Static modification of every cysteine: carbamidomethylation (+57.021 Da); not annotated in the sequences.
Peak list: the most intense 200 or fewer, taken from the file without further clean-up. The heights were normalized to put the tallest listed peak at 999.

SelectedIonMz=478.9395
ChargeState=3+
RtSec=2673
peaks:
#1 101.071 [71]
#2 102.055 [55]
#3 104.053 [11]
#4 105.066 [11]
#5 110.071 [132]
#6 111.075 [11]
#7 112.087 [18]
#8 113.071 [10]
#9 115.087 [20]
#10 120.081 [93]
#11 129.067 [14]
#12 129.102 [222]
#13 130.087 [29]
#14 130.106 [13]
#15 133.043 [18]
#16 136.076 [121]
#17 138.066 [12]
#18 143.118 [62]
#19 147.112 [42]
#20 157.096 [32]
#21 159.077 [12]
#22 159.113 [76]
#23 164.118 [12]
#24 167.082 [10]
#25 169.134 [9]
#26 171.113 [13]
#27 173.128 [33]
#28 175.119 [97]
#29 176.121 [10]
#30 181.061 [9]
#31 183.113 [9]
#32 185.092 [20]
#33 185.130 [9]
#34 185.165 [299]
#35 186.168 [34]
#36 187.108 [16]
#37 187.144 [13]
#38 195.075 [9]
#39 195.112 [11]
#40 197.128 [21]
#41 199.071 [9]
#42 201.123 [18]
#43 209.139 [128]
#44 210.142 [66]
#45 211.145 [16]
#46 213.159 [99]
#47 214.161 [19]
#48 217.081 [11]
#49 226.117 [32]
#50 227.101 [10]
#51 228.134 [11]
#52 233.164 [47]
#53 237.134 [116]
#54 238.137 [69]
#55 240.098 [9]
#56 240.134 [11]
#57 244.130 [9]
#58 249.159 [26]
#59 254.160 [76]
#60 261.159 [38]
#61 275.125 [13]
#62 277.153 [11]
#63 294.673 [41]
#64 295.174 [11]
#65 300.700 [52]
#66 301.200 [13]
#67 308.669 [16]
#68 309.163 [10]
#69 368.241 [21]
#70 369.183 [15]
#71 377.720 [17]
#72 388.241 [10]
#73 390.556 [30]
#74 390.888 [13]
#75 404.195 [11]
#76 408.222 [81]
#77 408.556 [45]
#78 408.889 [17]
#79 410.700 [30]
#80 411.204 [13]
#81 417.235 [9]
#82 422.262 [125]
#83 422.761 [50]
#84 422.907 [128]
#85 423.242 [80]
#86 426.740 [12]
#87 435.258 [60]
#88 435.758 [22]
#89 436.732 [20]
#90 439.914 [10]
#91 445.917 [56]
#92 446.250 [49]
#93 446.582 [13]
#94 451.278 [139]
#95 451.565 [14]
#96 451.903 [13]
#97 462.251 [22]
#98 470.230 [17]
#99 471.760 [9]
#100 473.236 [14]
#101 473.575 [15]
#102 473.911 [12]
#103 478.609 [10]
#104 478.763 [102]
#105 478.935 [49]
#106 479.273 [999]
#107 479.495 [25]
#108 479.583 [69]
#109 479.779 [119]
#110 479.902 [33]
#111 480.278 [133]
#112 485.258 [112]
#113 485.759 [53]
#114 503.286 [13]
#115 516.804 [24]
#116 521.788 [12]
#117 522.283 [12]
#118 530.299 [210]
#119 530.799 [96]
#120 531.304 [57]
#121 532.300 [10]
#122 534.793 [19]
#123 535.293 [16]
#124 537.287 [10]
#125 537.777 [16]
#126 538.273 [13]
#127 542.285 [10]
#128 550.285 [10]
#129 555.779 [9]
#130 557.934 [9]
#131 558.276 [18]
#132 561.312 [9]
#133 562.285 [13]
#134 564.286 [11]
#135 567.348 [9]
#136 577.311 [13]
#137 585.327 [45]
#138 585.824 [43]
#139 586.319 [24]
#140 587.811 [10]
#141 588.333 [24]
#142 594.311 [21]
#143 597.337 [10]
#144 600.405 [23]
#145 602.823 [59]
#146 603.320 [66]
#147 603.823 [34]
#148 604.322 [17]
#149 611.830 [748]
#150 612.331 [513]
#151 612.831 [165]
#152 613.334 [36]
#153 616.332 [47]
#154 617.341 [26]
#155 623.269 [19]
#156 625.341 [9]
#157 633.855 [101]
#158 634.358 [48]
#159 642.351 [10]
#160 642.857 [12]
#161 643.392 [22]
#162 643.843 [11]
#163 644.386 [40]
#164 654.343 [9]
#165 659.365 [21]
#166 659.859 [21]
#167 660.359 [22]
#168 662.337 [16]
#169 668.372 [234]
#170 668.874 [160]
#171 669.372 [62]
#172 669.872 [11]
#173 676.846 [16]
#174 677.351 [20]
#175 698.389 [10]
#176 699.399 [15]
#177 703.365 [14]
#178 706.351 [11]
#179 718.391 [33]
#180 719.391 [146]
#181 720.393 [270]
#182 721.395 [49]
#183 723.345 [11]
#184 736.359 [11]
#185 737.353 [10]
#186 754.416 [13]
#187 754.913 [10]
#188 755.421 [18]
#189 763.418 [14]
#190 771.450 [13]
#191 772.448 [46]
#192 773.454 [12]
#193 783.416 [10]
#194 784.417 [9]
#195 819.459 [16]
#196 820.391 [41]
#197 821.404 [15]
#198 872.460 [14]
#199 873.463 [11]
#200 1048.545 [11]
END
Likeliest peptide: VLYTDKDVLGRR
Estimated confidence: 99%
PTMs: none
Error: -1.7 ppm
Share of listed intensity explained: 43%
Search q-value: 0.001
Precursor neutral mass: 1433.797 Da
Fragment assignments: 175.119 -> y1, 388.241 -> y3, 300.700 -> y5 2+, 422.262 -> y7 2+, 530.299 -> y9 2+, 611.830 -> y10 2+, 408.222 -> y10 3+, 668.372 -> y11 2+, 445.917 -> y11 3+, 213.159 -> b2, 720.393 -> b6, 698.389 -> y6-NH3, 521.788 -> y9-NH3 2+, 602.823 -> y10-H2O 2+, 603.320 -> y10-NH3 2+, 659.365 -> y11-H2O 2+, 659.859 -> y11-NH3 2+, 703.365 -> b6-NH3, 185.165 -> a2, 143.118 -> int(LG-CO), 171.113 -> int(LG), 199.071 -> int(TD-H2O), 217.081 -> int(TD), 244.130 -> int(DK), 249.159 -> int(LY-CO), 277.153 -> int(LY), 112.087 -> immonium R-NH3, 136.076 -> immonium Y, 176.121 -> y1 M+1, 186.168 -> a2 M+1, 214.161 -> b2 M+1, 301.200 -> y5 2+ M+1, 408.556 -> y10 3+ M+1, 408.889 -> y10 3+ M+2, 422.761 -> y7 2+ M+1, 446.250 -> y11 3+ M+1, 446.582 -> y11 3+ M+2, 530.799 -> y9 2+ M+1, 531.304 -> y9 2+ M+2, 603.823 -> y10-NH3 2+ M+1, 604.322 -> y10-NH3 2+ M+2, 612.331 -> y10 2+ M+1, 612.831 -> y10 2+ M+2, 613.334 -> y10 2+ M+3, 660.359 -> y11-NH3 2+ M+1, 668.874 -> y11 2+ M+1, 669.372 -> y11 2+ M+2, 669.872 -> y11 2+ M+3, 721.395 -> b6 M+1

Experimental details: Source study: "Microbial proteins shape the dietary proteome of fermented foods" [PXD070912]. Sample conditions: material: tempeh; extract: SDS lysate, S-Trap tryptic peptides. Protease: trypsin. The fragmentation method was HCD, and the measurements were made on Orbitrap Exploris 480.